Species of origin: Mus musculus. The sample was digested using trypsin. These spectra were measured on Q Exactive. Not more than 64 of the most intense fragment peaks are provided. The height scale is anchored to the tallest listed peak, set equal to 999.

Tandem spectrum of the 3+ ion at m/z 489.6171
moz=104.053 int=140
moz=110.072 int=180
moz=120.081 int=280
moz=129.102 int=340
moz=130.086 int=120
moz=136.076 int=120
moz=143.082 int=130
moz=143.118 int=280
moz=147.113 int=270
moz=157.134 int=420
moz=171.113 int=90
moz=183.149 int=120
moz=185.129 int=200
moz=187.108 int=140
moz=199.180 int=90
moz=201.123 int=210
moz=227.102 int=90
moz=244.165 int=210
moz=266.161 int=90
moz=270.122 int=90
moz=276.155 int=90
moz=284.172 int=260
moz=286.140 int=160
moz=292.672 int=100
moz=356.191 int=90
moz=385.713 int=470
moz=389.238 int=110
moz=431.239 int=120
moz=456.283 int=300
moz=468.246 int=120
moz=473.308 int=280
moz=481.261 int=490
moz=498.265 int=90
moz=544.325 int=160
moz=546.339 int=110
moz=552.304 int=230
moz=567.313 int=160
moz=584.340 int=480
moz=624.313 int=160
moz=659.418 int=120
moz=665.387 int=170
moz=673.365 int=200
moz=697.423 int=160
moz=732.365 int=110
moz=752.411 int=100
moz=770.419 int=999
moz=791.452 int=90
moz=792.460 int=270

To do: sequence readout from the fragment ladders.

In neutral form, the 3+ precursor at m/z 489.6171 has a mass of 1465.829 Da.

y series (read from the C-terminus; start 19.018, water plus a proton):
y1 147.113: +128.095 = K
y2 284.172: +137.059 = H
y3 431.239: +147.067 = F
y4 544.325: +113.086 = L/I
y5 673.365: +129.040 = E
y6 770.419: +97.054 = P
The last y ion falls 696.42 short of MH+, which corresponds to an unread stretch

b series | from N-terminus | start H+ (1.007):
b? 456.283: +455.276 = an unread stretch
b? 584.340: +128.057 = Q
b? 697.423: +113.083 = L/I

What the steps support is [gap 455.276]QLPELFHK; they leave the rest open. L stands for leucine or isoleucine, which have the same mass.

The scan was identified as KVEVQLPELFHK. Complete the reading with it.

- KVEV: calculated 455.274, observed 455.276
Total: 1465.829 Da calculated, 1465.829 Da from the precursor.

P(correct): 0.99
Peak annotations: y1 at 147.113; y2 at 284.172; y3 at 431.239; y4 at 544.325; y5 at 673.365; y6 at 770.419; y6²⁺ at 385.713; b4 at 456.283; b5 at 584.340; b5²⁺ at 292.672; b6 at 697.423; y1-H2O at 129.102; y1-NH3 at 130.086; y2-H2O at 266.161; y6-H2O at 752.411; b5-NH3 at 567.313; internal-PE at 227.102; internal-QLPE at 468.246; internal-PELFH at 624.313; Imm-H at 110.072; Imm-F at 120.081